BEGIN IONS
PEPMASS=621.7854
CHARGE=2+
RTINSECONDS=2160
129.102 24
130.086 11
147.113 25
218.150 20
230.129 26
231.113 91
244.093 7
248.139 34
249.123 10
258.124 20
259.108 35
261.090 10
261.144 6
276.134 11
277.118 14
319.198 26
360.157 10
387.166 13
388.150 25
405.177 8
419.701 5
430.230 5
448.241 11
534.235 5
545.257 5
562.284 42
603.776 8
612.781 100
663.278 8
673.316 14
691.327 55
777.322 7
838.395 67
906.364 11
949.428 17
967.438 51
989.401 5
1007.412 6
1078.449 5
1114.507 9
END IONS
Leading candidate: QFEFENETAK - near certain
Mods: none; Mass error: -0.1 ppm; Intensity explained: 82%; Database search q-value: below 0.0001; From protein: Uncharacterized protein (SMUL_3239, A0AA86AP31); Organism: Sulfurospirillum multivorans; Order taken from the database: none
Interpreted peaks: {"p-H2O++": 612.781, "y7": 838.395, "y6": 691.327, "y8": 967.438, "y5": 562.284, "b2-NH3": 259.108, "a2": 248.139, "y3": 319.198, "y1": 147.113, "b3-NH3": 388.150, "y1-H2O": 129.102, "b2-H2O": 258.124, "y2": 218.150, "y8-H2O": 949.428, "int FE": 277.118, "y6-H2O": 673.316, "b3-H2O": 387.166, "y4": 448.241, "b7-H2O": 906.364, "y1-NH3": 130.086, "b2": 276.134, "int FE-CO": 249.123, "y9": 1114.507, "b5-H2O": 663.278, "b3": 405.177, "int EN": 244.093, "b6-H2O": 777.322, "b8-H2O": 1007.412, "y7++": 419.701, "b4-H2O": 534.235, "y4-H2O": 430.230, "y5-NH3": 545.257, "b9-H2O": 1078.449}

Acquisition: The study covers Sulfurospirillum multivorans and Sulfurospirillum cavolei NBRC 109482. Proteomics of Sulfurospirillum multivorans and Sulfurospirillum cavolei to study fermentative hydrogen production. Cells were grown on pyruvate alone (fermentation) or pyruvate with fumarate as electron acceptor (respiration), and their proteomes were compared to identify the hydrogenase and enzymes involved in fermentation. Recorded for this sample: material: cells; extract: crude extract, short SDS gel cleanup. enzyme=trypsin. Acquisition details: instrument Orbitrap Fusion, fragmentation HCD.